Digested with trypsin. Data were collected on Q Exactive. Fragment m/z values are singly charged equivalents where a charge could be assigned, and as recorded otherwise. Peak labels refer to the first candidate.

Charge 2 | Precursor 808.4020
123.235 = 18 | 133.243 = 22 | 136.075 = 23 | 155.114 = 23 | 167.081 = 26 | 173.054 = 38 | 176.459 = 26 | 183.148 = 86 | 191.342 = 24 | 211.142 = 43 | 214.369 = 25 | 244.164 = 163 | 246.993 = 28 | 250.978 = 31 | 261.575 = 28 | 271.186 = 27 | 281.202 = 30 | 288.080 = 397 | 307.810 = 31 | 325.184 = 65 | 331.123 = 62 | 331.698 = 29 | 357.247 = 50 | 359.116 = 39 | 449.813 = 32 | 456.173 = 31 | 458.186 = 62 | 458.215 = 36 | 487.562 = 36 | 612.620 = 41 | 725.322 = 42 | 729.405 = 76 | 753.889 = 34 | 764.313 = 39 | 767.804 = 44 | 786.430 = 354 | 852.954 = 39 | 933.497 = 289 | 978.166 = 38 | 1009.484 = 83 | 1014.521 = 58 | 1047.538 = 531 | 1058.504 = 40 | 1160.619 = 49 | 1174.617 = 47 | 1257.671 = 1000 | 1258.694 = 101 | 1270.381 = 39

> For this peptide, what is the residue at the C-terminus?
Lysine, written K.

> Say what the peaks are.
244.164,y2+ +PK
357.247,y3+ +L
729.405,y7+
786.430,y8+ +G
933.497,y9+ +F
1047.538,y10+ +N
1160.619,y11+ +I
1257.671,y12+ +P
173.054,b2+ +GD
288.080,b3+ +D
359.116,b4+ +A
456.173,b5+ +P
331.123,a4+
183.148,PI-CO internal
211.142,PI internal
325.184,PIN internal

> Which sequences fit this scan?
1. GDDAPINFGSVGELPK, probability 99%

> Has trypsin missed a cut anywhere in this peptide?
It has none.

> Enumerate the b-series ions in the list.
b2, b3, b4 and b5.